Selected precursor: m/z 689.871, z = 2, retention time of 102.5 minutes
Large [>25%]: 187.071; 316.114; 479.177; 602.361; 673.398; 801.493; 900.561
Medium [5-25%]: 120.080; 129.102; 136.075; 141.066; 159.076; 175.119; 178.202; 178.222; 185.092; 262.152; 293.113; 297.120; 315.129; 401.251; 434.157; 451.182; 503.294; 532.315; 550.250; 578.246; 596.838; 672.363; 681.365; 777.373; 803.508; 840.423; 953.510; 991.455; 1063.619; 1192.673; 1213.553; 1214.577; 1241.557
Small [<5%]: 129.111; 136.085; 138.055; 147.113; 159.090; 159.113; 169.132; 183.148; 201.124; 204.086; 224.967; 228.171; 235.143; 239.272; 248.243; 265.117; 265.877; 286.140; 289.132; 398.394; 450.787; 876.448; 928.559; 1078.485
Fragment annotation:
175.119  y1+
503.294  y4+
602.361  y5+
673.398  y6+
801.493  y7+
401.251  y7++
900.561  y8+
450.787  y8++
1063.619  y9+
532.315  y9++
1192.673  y10+
596.838  y10++
187.071  b2+
316.114  b3+
479.177  b4+
578.246  b5+
777.373  b7+
876.448  b8+
159.076  a2+
451.182  a4+
550.250  a5+
681.365  precursor-NH3++
201.124  int. VT
228.171  int. VK
265.117  int. EY-CO
293.113  int. EY
136.075  Imm-Y
Top hit: GEEYVKAVTNLR 99%
Modified residues: none
Calculated mass: 1377.7252 Da
From protein: Serotransferrin (TF, A0A5K1UJL3)
Location: 671-682
Cleavage: one end was not made by the enzyme
Order not shown by the fragments: G1-E2, T9-L11

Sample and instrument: The sample analysed here came from Macaca mulatta. Sample conditions: material: depleted plasma; health: cortical injury of primary motor cortex; time: 14 days after injury (before second infusion). Digestion of the proteins employed trypsin. Instrument = Orbitrap Fusion Lumos; fragmentation = HCD.